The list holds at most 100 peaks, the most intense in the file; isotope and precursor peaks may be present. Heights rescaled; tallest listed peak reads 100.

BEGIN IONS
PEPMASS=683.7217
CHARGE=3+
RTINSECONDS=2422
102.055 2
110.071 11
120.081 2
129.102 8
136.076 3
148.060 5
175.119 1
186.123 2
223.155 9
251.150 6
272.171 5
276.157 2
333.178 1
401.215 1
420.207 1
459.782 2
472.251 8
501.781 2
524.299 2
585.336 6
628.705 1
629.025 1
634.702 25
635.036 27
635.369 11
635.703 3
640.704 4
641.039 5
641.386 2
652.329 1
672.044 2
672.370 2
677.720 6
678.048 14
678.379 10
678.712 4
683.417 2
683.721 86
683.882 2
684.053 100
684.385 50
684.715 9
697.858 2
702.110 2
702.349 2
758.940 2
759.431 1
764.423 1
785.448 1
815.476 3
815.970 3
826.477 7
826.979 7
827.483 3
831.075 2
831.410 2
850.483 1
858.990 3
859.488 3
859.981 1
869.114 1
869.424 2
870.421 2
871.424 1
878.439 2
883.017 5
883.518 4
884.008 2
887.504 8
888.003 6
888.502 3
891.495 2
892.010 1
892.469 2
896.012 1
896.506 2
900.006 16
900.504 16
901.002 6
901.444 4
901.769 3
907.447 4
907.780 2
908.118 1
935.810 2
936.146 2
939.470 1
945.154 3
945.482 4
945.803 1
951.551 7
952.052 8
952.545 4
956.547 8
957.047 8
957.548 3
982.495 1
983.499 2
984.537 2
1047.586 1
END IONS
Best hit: HIAVREVLEALREISGKE
Match confidence: 99%
Modifications: none | Mass error: +2.6 ppm | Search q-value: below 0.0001 | Protein match: Lipid A biosynthesis acyltransferase (Amuc_1541, B2ULH5) | Organism: Akkermansia muciniphila | Neutral mass: 2048.143 Da
Fragment ions: Imm-E 102.06 | Imm-H 110.07 | y1 148.06 | int. GK 186.12 | a2 223.16 | b2 251.15 | y2 276.16 | y3 333.18 | y7-NH3^2 401.22 | y4 420.21 | b8^2 459.78 | y9^2 501.78 | b9^2 524.30 | y12^2 672.37 | parent-H2O^3 677.72 | parent-NH3^3 678.05 | parent-NH3^3 iso1 678.38 | parent-NH3^3 iso2 678.71 | parent^3 683.72 | parent^3 iso1 684.05 | parent^3 iso2 684.39 | parent^3 iso3 684.72 | b13^2 758.94 | b14^2 815.48 | b14^2 iso1 815.97 | b15-NH3^2 850.48 | b15^2 858.99 | b15^2 iso1 859.49 | b16^2 887.50 | b16^2 iso1 888.00 | b16^2 iso2 888.50 | y16-NH3^2 891.50 | y16^2 900.01 | y16^2 iso1 900.50 | y16^2 iso2 901.00 | b17^2 951.55 | b17^2 iso1 952.05 | b17^2 iso2 952.55 | y17^2 956.55 | y17^2 iso1 957.05 | y17^2 iso2 957.55 | y9-H2O 984.54 | b9 1047.59

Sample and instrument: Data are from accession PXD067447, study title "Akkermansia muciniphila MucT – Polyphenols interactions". Biological source: Akkermansia muciniphila ATCC BAA-835. Recorded for this sample: strain: MucT (ATCC BAA-835); material: cells; medium: basal medium; treatment: vehicle control; time: 12 h. The sample was digested using trypsin. The fragmentation method was HCD, and the measurements were made on Orbitrap Exploris 480.